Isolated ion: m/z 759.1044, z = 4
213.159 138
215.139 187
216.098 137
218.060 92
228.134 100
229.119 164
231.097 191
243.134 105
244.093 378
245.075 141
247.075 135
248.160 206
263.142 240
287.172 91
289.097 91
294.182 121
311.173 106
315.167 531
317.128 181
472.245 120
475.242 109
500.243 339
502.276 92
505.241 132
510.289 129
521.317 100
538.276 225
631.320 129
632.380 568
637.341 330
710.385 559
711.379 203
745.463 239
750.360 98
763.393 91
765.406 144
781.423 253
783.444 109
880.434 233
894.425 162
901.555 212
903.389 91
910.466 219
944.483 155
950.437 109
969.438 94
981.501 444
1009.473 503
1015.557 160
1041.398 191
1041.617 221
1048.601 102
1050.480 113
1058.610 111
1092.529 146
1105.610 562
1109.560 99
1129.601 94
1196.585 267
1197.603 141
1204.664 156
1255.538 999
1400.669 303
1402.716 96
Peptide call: GDALTEMGQLTEAGC(+57.02)VGFSQAEAPIHDTK
How sure: fairly confident
Modified residues: carbamidomethylation on C15
Calculated mass: 3032.3856 Da
Share of listed intensity explained: 31%
Backbone bonds with an ion: 12 of 28
From protein: Dihydroorotase (DHOase) (pyrX, Q1LJR4)
Residues: 148-176
Organism: Cupriavidus metallidurans
Peak labels: 216.098 -> a3+, 244.093 -> b3+, 248.160 -> y2+, 289.097 -> internal AGC(+57.02), 317.128 -> internal MGQ, 500.243 -> y4+, 710.385 -> y6+, 781.423 -> y7+, 894.425 -> y17++, 903.389 -> b9+, 910.466 -> y8+, 950.437 -> y18-NH3++, 981.501 -> y9+, 1009.473 -> y19++, 1092.529 -> y10-NH3+, 1109.560 -> y10+, 1196.585 -> y11+
Further peaks fit a co-eluting peptide: SNLVGM(+15.99)GVLPLQFK (2+, m/z 759.92): 294.182 -> y2+, 315.167 -> b3+, 632.380 -> y5+, 745.463 -> y6+, 901.555 -> y8+, 1105.610 -> y10+

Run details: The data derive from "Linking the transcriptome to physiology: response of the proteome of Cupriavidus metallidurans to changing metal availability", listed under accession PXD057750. Source species: Cupriavidus metallidurans CH34. The protein sample was treated with trypsin for digestion. Acquisition: HCD on Orbitrap Exploris 480.